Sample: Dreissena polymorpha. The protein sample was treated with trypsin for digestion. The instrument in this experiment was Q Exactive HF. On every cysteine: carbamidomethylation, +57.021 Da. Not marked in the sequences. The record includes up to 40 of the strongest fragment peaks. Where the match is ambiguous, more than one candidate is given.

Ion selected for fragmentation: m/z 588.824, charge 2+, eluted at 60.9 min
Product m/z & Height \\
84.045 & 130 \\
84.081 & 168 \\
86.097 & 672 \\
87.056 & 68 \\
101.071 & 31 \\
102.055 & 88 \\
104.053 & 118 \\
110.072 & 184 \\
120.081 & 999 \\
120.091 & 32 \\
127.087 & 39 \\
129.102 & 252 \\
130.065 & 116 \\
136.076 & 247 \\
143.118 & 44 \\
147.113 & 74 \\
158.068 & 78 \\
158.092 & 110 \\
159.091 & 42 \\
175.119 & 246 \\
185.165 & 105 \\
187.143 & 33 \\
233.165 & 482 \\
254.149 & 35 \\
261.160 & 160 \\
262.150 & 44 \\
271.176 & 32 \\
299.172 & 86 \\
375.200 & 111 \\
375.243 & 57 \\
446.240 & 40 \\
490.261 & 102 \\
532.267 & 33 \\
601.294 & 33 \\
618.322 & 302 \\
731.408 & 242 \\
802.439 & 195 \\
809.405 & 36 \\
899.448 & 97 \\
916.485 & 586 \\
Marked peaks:
175.119	y_1
262.150	y_2
490.261	y_4
618.322	y_5
731.408	y_6
802.439	y_7
916.485	y_8
261.160	b_2
375.200	b_3
446.240	b_4
158.092	y_1-NH3
601.294	y_5-NH3
899.448	y_8-NH3
233.165	a_2
299.172	int. LNA
84.045	Q-NH3 immonium
86.097	L/I immonium
87.056	N immonium
101.071	Q immonium
120.081	F immonium
Candidate: FLNAIQDISR, 0.99
Modifications: none
Formula: C52H85N15O16
Intensity explained: 72%
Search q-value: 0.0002
Taxon: Dreissena polymorpha
Residues whose order the peaks leave open: F1-L2, D7-I8